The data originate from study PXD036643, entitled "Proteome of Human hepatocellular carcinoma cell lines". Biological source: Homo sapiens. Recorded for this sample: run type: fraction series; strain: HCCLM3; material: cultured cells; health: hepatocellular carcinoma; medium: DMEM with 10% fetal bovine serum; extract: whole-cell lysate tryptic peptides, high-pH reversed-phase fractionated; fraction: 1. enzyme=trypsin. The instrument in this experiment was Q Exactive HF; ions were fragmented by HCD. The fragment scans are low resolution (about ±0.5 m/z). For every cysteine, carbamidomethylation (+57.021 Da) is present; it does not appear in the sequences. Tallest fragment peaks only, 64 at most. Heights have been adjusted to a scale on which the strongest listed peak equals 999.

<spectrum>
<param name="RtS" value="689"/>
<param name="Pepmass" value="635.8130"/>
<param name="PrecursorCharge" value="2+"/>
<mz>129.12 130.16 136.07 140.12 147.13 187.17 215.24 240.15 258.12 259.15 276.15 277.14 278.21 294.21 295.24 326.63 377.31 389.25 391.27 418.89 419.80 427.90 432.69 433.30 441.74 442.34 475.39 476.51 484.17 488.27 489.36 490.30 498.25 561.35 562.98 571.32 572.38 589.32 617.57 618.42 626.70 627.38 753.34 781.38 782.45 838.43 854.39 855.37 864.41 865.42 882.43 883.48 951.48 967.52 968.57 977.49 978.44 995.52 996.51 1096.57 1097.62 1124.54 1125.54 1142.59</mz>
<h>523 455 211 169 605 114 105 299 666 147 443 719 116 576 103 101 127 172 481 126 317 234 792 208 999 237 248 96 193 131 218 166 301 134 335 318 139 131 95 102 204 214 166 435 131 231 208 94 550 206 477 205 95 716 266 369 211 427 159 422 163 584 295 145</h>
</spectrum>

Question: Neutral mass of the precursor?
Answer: First m/z − 1.00728, then × 2: 1269.611 Da.

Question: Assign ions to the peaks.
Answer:
147.13,y1 +K
276.15,y2 +E
389.25,y3 +L
490.30,y4 +T
977.49,y8
294.21,b2 +HR
391.27,b3 +P
781.38,b6 +TCE
882.43,b7 +T
441.74,b7^2+
995.52,b8 +L
498.25,b8^2+
1124.54,b9 +E
562.98,b9^2+
129.12,y1-H2O
277.14,b2-NH3
475.39,b4-NH3
864.41,b7-H2O
753.34,a6
854.39,a7
489.36,y8^2+ or b8-H2O^2+
626.70,precursor-H2O^2+
476.51,b4-NH3 isotope
782.45,b6 isotope
883.48,b7 isotope
996.51,b8 isotope
1125.54,b9 isotope

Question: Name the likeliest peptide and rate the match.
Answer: HRPTCETLEK
Reliability: 99%

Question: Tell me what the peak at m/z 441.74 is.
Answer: The peak at m/z 441.74 is assigned to b7^2+, which represents the first 7 residues (HRPTCET), charge 2+.